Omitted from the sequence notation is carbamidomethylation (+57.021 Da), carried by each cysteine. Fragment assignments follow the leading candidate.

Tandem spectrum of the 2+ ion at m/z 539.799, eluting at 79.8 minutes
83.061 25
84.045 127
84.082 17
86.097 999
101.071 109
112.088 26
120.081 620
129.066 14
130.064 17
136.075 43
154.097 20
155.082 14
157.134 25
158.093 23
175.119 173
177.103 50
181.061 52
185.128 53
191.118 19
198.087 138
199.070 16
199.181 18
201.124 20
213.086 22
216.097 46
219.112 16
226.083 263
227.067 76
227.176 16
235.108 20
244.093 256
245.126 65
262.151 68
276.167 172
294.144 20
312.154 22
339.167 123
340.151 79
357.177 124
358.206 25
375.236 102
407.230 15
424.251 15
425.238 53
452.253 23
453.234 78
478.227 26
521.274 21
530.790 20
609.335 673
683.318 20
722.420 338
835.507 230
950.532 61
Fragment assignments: [(86.097, "immonium L/I"), (609.335, "y5"), (722.420, "y6"), (226.083, "b2-H2O"), (244.093, "b2"), (835.507, "y7"), (175.119, "y1"), (84.045, "immonium Q-NH3"), (357.177, "b3"), (339.167, "b3-H2O"), (101.071, "a1"), (375.236, "y3"), (340.151, "b3-NH3"), (453.234, "b4-NH3"), (227.067, "b2-NH3"), (262.151, "y2"), (245.126, "y2-NH3"), (950.532, "y8"), (185.128, "internal LA"), (216.097, "a2"), (136.075, "immonium Y"), (112.088, "immonium R-NH3"), (157.134, "internal LA-CO"), (358.206, "y3-NH3"), (158.093, "y1-NH3"), (452.253, "b4-H2O"), (521.274, "y4-NH3"), (201.124, "internal LS"), (530.790, "prec-H2O++"), (235.108, "internal AY"), (199.181, "internal LL-CO"), (227.176, "internal LL")]
Best hit: QDLLAYLSR (0.99)
Monoisotopic mass: 1077.5819 Da | Intensity explained: 76% | Bonds covered: 7 of 8 | Precursor neutral mass: 1077.583 Da

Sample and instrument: Sampled organism(s): Microbacterium sp. Sample conditions: strain: HG3. The peptides come from proteins digested with trypsin. For these measurements the instrument was Q Exactive HF.